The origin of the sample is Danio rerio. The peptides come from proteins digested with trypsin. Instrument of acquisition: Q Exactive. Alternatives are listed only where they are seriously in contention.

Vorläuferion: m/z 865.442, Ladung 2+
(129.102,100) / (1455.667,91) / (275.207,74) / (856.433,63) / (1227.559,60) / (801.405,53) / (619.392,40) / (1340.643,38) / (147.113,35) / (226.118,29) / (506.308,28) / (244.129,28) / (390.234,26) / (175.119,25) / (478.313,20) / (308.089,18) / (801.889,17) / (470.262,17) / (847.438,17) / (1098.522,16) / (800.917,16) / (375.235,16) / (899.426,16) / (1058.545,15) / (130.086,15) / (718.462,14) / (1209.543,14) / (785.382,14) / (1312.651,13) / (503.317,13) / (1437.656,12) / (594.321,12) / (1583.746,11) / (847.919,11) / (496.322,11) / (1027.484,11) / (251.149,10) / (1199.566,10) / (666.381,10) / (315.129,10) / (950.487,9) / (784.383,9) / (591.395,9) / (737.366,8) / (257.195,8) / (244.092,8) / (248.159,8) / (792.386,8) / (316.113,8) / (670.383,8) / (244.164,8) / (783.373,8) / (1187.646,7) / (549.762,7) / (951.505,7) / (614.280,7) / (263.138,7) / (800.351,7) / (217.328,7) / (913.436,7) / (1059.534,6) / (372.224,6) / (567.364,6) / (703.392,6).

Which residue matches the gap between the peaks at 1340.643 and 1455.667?
It works out to 115.024, which fits aspartate (D) (residue mass 115.027).

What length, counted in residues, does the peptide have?
15 residues long.

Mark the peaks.
147.113,y(1) +K
275.207,y(2) +K
390.234,y(3) +D
503.317,y(4) +I
703.392,y(6) +AE
1187.646,y(10)
594.321,y(10)(2+)
800.917,y(14)(2+)
244.092,b(2) +EN
315.129,b(3) +A
899.426,b(8)
1027.484,b(9) +Q
1098.522,b(10) +A
549.762,b(10)(2+)
1227.559,b(11) +E
614.280,b(11)(2+)
1340.643,b(12) +I
1455.667,b(13) +D
792.386,b(14)(2+) +K
129.102,y(1)-18
130.086,y(1)-17
257.195,y(2)-18
372.224,y(3)-18
1209.543,b(11)-18
1437.656,b(13)-18
783.373,b(14)-18(2+)
1199.566,a(11)
1312.651,a(12)
856.433,parent-18(2+)
244.129,int. DK

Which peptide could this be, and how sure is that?
#1 ENAIDRAEQAEIDKK [0.99]

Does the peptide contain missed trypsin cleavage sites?
Cleavage was missed after R6 and K14, for a total of 2.

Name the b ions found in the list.
b2, b3, b8, b9, b10, b11, b12, b13 and b14.

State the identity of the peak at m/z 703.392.
The signal at m/z 703.392 corresponds to y(6), namely the last 6 residues (AEIDKK), charge 1+.